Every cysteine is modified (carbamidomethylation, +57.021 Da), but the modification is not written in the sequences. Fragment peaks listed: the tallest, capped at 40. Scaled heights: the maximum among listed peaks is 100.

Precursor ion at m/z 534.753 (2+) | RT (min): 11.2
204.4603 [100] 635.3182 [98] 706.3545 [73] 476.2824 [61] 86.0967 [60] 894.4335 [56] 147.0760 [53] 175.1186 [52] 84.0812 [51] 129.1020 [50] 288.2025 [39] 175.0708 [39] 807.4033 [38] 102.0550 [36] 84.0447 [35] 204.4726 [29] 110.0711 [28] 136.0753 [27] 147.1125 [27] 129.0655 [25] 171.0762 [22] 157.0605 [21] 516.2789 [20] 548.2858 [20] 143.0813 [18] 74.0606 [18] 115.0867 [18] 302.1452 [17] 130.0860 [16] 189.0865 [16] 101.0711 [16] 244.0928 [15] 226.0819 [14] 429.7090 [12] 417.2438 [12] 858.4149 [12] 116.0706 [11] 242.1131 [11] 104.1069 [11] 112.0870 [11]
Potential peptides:
- SSSTASMELR	0.75
Measured neutral mass: 1067.491 Da
Interpreted peaks:
204.4603 [100] [?] 635.3182 [98] [y5] 706.3545 [73] [y6] 476.2824 [61] [?] 86.0967 [60] [imm(L/I)] 894.4335 [56] [y8] 147.0760 [53] [a2] 175.1186 [52] [y1] 84.0812 [51] [?] 129.1020 [50] [?] 288.2025 [39] [y2] 175.0708 [39] [b2] 807.4033 [38] [y7] 102.0550 [36] [imm(E)] 84.0447 [35] [imm(E-H2O)] 204.4726 [29] [?] 110.0711 [28] [?] 136.0753 [27] [?] 147.1125 [27] [?] 129.0655 [25] [?] 171.0762 [22] [int(ST-H2O)] 157.0605 [21] [b2-H2O] 516.2789 [20] [?] 548.2858 [20] [y4] 143.0813 [18] [?] 74.0606 [18] [imm(T)] 115.0867 [18] [?] 302.1452 [17] [?] 130.0860 [16] [?] 189.0865 [16] [int(ST)] 101.0711 [16] [?] 244.0928 [15] [b3-H2O] 226.0819 [14] [?] 429.7090 [12] [?] 417.2438 [12] [y3] 858.4149 [12] [?] 116.0706 [11] [?] 242.1131 [11] [?] 104.1069 [11] [?] 112.0870 [11] [imm(R-NH3)]

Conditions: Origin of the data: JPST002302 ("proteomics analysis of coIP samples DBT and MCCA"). The analysed material came from Mus musculus. The proteins underwent trypsin digestion. The measurements used Q Exactive as the mass spectrometer and HCD for fragmentation.